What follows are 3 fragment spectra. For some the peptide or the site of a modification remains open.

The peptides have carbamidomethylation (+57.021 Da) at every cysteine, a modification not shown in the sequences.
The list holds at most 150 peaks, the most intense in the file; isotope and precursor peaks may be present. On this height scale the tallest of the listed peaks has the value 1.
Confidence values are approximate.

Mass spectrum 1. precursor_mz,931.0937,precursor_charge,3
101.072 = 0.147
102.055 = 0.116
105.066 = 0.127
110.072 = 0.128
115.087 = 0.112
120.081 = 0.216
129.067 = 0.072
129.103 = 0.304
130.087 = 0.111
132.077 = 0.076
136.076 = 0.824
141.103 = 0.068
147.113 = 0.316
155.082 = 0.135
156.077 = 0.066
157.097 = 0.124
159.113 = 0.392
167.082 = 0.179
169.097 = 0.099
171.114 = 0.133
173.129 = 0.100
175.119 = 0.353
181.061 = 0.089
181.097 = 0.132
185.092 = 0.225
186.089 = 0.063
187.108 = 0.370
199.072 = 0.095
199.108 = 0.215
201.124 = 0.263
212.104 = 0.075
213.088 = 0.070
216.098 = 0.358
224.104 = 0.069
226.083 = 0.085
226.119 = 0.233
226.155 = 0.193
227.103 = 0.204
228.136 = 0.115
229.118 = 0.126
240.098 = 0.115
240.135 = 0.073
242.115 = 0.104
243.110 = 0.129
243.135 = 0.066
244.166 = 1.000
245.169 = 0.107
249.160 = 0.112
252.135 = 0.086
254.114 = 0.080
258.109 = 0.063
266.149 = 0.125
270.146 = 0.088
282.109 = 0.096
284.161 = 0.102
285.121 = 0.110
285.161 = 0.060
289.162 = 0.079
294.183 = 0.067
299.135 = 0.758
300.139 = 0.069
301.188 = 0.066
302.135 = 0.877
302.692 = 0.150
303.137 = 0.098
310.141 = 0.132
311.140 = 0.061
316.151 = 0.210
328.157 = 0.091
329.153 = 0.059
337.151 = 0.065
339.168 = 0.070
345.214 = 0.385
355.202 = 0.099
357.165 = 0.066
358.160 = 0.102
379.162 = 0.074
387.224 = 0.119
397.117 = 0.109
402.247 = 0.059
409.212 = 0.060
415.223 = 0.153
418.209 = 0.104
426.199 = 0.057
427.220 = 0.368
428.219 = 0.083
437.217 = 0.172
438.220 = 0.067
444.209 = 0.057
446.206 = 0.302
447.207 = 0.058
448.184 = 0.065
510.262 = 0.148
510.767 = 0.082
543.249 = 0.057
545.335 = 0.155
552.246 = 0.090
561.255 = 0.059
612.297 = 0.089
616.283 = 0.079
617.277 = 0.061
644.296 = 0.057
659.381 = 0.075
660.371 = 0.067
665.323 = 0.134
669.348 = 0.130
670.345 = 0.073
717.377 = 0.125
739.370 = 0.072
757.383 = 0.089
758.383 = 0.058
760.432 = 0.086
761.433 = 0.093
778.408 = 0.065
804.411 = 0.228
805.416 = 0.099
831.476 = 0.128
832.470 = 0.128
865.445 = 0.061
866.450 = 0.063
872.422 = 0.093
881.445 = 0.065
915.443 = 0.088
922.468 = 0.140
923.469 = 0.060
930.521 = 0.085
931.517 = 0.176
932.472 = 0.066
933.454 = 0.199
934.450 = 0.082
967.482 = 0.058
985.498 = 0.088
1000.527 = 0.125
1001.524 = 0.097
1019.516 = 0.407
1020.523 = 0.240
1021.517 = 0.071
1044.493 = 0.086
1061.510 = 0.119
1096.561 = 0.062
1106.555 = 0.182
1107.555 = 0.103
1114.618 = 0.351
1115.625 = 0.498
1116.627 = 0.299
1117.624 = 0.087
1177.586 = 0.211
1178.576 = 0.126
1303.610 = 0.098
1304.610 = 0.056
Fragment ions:
  101.072 immonium Q
  102.055 immonium E
  120.081 immonium F
  129.103 y1-H2O
  130.087 y1-NH3
  136.076 immonium Y
  147.113 y1
  199.072 b2-NH3
  216.098 b2
  226.155 y2-H2O
  244.166 y2
  245.169 y2 isotope
  299.135 b3-H3PO4
  300.139 b3-H3PO4 isotope
  316.151 internal-DSL
  345.214 y3
  358.160 internal-DLE
  397.117 b3
  427.220 internal-PTLD
  428.219 internal-PTLD isotope
  446.206 b4-H3PO4
  447.207 b4-H3PO4 isotope
  545.335 y5
  669.348 internal-PTLDLE
  717.377 y7
  757.383 b7-H3PO4
  758.383 b7-H3PO4 isotope
  804.411 y8
  805.416 y8 isotope
  872.422 b8-H3PO4
  915.443 y9-H2O
  933.454 y9
  934.450 y9 isotope
  985.498 b9-H3PO4
  1044.493 y10-NH3
  1061.510 y10
  1303.610 y12
  1304.610 y12 isotope
Suggested sequence: SQT[+79.9663]FPTLDLEYLNQQESGDSLTPK 80% or SQTFPT[+79.9663]LDLEYLNQQESGDSLTPK 10% or SQTFPTLDLEY[+79.9663]LNQQESGDSLTPK 5%

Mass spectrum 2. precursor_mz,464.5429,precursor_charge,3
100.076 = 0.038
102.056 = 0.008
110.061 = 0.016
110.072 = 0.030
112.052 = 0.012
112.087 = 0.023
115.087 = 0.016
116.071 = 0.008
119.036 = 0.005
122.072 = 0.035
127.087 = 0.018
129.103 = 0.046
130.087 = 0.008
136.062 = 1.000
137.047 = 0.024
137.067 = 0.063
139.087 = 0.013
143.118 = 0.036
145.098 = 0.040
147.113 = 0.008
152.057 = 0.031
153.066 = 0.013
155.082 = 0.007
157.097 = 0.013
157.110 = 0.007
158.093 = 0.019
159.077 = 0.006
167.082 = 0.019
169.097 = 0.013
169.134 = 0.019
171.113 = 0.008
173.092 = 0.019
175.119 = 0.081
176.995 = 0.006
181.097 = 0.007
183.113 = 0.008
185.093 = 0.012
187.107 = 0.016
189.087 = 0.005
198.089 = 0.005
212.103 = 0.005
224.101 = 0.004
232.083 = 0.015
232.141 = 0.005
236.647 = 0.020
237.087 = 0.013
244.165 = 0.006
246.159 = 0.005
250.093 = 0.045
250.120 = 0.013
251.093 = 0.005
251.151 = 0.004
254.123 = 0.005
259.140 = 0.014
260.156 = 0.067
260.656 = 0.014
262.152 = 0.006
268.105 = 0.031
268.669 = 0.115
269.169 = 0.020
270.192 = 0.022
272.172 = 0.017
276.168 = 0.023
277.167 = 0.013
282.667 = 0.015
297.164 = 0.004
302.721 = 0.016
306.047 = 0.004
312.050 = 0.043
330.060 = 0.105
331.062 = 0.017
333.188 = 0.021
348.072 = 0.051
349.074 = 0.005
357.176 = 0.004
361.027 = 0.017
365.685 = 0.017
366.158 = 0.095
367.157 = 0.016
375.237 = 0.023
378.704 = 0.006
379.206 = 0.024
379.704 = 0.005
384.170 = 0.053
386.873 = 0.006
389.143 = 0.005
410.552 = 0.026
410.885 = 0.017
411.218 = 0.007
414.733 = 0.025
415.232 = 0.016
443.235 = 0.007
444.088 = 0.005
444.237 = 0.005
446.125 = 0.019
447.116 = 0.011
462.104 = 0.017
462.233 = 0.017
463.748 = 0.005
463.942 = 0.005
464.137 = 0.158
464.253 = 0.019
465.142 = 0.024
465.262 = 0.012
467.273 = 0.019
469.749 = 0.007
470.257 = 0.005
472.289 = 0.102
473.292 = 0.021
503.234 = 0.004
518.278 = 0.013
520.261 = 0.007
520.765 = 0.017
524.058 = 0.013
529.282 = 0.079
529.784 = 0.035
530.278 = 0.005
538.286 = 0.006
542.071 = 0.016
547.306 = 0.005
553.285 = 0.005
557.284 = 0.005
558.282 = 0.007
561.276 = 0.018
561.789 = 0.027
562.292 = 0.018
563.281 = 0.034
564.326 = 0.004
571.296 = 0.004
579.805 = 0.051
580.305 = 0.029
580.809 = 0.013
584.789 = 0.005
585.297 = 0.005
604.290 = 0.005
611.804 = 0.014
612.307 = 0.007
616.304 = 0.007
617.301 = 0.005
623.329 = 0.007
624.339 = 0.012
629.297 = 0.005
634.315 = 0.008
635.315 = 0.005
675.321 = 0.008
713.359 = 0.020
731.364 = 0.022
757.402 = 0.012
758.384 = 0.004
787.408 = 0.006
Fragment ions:
  112.087 immonium R-NH3
  145.098 a2
  155.082 b2-H2O
  157.110 y1-H2O
  158.093 y1-NH3
  173.092 b2
  175.119 y1
  236.647 y4^2
  259.140 a3
  276.168 y2
  375.237 y3
  443.235 b4
  444.237 b4 isotope
  472.289 y4
  473.292 y4 isotope
  561.276 y9-H3PO4^2
  611.804 y10-H3PO4^2
  612.307 y10-H3PO4^2 isotope
  675.321 b6-H3PO4
Suggested sequence: ATNRYS[+79.9663]M[+15.9949]PVTR 85% or anything else 15%

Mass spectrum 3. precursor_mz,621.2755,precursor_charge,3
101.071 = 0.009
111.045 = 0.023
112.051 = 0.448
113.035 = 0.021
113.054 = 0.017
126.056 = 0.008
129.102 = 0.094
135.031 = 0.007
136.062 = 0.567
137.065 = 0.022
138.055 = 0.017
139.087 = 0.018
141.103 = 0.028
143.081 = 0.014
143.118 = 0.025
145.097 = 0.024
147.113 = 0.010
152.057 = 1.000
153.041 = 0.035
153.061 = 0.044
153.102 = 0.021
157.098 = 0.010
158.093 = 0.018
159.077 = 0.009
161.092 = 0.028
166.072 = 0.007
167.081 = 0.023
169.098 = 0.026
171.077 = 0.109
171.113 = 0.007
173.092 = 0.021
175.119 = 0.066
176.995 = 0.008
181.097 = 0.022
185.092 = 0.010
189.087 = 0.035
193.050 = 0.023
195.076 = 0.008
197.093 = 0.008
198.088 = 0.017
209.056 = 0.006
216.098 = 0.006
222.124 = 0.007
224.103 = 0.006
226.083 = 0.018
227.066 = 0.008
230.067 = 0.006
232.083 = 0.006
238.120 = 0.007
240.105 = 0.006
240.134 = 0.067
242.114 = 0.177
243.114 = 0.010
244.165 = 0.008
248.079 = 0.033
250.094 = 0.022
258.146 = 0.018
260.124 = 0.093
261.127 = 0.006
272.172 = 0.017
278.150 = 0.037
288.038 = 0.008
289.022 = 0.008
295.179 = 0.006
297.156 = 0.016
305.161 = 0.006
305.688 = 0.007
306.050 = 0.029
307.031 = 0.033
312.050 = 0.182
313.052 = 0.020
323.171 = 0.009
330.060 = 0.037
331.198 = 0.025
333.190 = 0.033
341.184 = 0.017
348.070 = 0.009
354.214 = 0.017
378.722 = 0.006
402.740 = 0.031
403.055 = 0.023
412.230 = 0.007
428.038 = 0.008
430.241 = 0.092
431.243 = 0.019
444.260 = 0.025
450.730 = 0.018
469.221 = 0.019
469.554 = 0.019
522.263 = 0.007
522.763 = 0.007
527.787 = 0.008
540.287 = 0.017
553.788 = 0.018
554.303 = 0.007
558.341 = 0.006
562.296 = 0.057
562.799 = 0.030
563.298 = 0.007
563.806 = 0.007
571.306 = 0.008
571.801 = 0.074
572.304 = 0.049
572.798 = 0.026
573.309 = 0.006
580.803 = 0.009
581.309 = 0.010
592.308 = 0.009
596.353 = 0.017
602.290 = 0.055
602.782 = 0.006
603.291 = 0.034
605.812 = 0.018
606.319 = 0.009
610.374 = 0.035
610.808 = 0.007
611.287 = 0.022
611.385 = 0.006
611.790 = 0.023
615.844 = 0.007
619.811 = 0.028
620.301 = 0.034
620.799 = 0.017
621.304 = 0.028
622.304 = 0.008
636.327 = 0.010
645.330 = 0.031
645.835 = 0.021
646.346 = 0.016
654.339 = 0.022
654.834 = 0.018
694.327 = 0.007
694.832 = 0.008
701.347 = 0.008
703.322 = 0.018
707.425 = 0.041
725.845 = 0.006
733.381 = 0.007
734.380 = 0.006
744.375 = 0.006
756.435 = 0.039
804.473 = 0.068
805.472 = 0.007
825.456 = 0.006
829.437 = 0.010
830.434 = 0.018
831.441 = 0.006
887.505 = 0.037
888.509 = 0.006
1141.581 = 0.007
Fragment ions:
  158.093 y1-NH3
  161.092 a2
  171.077 b2-H2O
  175.119 y1
  189.087 b2
  242.114 b3-H2O
  260.124 b3
  261.127 b3 isotope
  333.190 y3
  341.184 b4-H2O
  378.722 y7^2
  412.230 y4-H2O
  430.241 y4
  431.243 y4 isotope
  527.787 y11-H3PO4^2
  558.341 y5
  611.287 y12-H3PO4^2
  611.790 y12-H3PO4^2 isotope
  703.322 y14-H3PO4^2
  756.435 y7
  825.456 y8-H3PO4
Suggested sequence: TSAVPSS[+79.9663]TGAS[+79.9663]PTKPSAR 50% or TSAVPSST[+79.9663]GAS[+79.9663]PTKPSAR 30% or TSAVPS[+79.9663]STGAS[+79.9663]PTKPSAR 5% or anything else 15%

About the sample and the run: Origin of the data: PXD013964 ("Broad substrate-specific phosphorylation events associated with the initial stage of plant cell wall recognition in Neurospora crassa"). The biological source of the sample is Neurospora crassa. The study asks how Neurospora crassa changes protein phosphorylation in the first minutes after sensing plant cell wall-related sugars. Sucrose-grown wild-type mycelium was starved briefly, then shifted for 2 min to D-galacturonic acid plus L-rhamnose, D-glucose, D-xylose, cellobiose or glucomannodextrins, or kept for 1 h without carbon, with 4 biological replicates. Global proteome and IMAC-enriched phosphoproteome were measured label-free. Enzymatic digestion was performed using trypsin. Spectrometer: Q Exactive.